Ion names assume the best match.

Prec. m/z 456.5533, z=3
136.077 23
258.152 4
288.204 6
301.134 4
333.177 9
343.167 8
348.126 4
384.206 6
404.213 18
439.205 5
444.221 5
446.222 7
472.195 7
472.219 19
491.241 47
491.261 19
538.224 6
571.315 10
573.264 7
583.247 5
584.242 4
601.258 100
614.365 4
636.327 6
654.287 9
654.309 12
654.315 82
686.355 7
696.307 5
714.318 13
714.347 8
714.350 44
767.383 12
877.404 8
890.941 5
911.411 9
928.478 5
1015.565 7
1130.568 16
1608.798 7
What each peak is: 333.18: y3+, 404.21: y4+, 491.24: y5+, 654.31: y6+, 767.38: y7+, 384.21: y7++, 343.17: b3+, 472.22: b4+, 601.26: b5+, 301.13: b5++, 714.35: b6+, 877.40: b7+, 439.21: b7++, 583.25: b5-H2O+, 584.24: b5-NH3+, 444.22: a4+, 573.26: a5+, 136.08: imm. Y
Sequence: RDAEELYSAGEK (secure, 99%)
Share of listed intensity explained: 51%; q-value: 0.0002; Protein match: Annexin (D915_007003, A0A4E0RZC0); Residues: 765-776; Precursor neutral mass: 1366.638 Da; Order not fixed by the main ion series: R1-A3, G10-K12

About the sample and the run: The sample comes from Fasciola hepatica. Conditions of this sample: material: extracellular vesicles from excretory-secretory products; time: adult stage, 5 h culture; extract: gravity flow dialysis isolation. Protease for the digest: trypsin.